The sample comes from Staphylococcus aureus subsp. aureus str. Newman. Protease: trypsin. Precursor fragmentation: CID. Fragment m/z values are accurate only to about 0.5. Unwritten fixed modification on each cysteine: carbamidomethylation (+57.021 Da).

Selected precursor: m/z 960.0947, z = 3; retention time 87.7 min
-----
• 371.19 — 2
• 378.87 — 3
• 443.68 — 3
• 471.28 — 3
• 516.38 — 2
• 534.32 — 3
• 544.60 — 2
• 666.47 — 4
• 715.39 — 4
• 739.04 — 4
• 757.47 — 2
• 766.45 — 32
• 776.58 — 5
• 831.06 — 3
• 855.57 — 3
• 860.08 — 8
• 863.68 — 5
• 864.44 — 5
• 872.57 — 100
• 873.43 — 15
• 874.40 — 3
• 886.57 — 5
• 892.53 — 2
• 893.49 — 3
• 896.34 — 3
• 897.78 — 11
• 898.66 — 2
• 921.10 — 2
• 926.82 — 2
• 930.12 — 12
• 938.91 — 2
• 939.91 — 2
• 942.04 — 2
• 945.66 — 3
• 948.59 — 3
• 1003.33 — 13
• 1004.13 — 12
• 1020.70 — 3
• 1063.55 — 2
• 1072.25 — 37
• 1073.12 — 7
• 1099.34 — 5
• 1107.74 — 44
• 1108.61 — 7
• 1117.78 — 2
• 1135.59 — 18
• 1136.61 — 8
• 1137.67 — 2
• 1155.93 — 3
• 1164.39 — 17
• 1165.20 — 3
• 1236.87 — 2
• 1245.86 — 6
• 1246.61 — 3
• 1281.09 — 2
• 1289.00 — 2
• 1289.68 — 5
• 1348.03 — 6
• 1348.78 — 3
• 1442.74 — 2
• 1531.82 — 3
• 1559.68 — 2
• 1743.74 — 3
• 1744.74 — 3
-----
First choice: TSLSYIAHFDPDAENESDENR[Label:13C(6)15N(4)]YER[Label:13C(6)15N(4)]
ID confidence: firm
Molecular formula: C109[13C]12H176N26[15N]8O47; Precursor error: +1.0 ppm; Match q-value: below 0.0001; Protein: Citrate synthase (citZ, A0A0H3K8Z0); Species: Staphylococcus aureus; Neutral mass: 2877.262 Da; Residues whose order the peaks leave open: T1-S2, L3-S4, P11-D12, A13-E14, N15-D18, N20-R24
Peak assignments:
  534.32 b5-H2O
  666.47 y10++
  757.47 y5
  766.45 y12++
  776.58 y19+++
  855.57 b8-H2O
  872.57 y14++
  886.57 y6
  897.78 y22+++
  930.12 y15++
  1003.33 y16++
  1020.70 b9
  1072.25 y17++
  1107.74 y18++
  1135.59 b10
  1136.61 b10 isotope
  1164.39 y19++
  1245.86 y20++
  1531.82 y12
  1743.74 y14
  1744.74 y14 isotope